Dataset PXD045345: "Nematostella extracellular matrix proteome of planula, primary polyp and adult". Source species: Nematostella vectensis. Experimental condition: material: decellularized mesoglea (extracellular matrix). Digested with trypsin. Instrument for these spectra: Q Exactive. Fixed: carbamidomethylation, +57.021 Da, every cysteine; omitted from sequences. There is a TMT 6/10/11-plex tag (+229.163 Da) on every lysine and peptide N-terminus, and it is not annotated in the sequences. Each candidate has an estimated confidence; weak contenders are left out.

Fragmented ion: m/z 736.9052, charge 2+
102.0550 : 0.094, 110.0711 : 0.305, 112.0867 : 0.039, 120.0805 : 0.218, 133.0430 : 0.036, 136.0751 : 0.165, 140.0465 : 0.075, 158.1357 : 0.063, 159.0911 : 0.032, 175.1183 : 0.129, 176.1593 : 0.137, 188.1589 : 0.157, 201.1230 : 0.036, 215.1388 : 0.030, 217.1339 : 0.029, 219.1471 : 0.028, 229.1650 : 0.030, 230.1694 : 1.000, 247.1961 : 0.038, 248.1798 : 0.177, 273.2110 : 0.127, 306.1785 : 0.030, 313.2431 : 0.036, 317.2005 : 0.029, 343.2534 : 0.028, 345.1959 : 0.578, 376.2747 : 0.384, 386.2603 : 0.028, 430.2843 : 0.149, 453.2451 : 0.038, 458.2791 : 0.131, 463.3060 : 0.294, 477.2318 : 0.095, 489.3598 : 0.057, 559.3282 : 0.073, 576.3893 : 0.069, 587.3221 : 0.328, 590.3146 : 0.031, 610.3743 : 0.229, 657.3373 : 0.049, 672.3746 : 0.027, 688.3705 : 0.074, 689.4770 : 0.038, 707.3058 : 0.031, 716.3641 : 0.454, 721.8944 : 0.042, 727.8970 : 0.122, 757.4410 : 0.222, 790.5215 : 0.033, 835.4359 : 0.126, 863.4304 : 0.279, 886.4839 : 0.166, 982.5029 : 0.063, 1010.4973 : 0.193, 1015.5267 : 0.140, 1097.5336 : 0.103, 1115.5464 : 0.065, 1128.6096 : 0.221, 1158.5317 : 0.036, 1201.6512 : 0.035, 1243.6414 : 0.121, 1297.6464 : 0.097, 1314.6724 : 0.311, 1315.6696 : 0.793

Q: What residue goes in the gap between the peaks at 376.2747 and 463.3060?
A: The residue matching the gap of 87.0313 is serine (S), residue mass 87.0320.

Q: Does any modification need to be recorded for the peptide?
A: None.

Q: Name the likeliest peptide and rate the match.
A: DLEEFFSK (99%)

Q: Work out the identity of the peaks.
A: 102.0550 is imm E | 120.0805 is imm F | 230.1694 is whole tag | 317.2005 is a1 | 345.1959 is b1 | 376.2747 is y1 | 430.2843 is a2 | 458.2791 is b2 | 463.3060 is y2 | 559.3282 is a3 | 587.3221 is b3 | 610.3743 is y3 | 688.3705 is a4 | 716.3641 is b4 | 727.8970 is prec-H2O++ | 757.4410 is y4 | 835.4359 is a5 | 863.4304 is b5 | 886.4839 is y5 | 982.5029 is a6 | 1010.4973 is b6 | 1015.5267 is y6 | 1097.5336 is b7 | 1128.6096 is y7

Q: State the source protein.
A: RRM domain-containing protein (NEMVEDRAFT_v1g216000, A7SQW0), residues 134 to 141.